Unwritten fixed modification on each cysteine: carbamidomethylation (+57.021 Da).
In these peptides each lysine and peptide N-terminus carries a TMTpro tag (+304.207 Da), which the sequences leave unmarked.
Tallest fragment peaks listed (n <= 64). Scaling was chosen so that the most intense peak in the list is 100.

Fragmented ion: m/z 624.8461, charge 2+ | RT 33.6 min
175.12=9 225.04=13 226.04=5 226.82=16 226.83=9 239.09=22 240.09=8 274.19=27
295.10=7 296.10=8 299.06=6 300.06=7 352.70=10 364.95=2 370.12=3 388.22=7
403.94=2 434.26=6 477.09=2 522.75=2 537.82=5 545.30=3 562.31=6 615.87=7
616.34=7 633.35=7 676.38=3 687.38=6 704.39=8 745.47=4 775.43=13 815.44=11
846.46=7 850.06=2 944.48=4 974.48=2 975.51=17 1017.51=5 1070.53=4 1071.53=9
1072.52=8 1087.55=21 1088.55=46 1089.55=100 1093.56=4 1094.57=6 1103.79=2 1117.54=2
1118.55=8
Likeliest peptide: EQAAAAEVR
P(correct): 99%
Runners-up: -
Modifications: only the fixed ones | Molecular formula: C46[13C]7H90N14[15N]2O18 | Calculated mass: 1247.6795 Da | Error: -1.4 ppm | Explained intensity: 25% | Organism: Bdellovibrio bacteriovorus | Neutral mass: 1247.678 Da | Order not fixed by the main ion series: none
Matched peaks: y2 = 274.19, b7 = 975.51, b5 = 775.43, y8 = 815.44, y1 = 175.12, b4 = 704.39, b3 = 633.35, y6 = 616.34, b6 = 846.46, b2 = 562.31, b1 = 434.26, y7 = 687.38, y5 = 545.30

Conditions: Organism: Bdellovibrio bacteriovorus HD100. Experimental condition: strain: HD100 and K-12 MG1655; material: cell pellet; genotype: wild type; medium: Ca/HEPES buffer. The protein sample was treated with trypsin for digestion. Spectra were acquired on Orbitrap Fusion Lumos.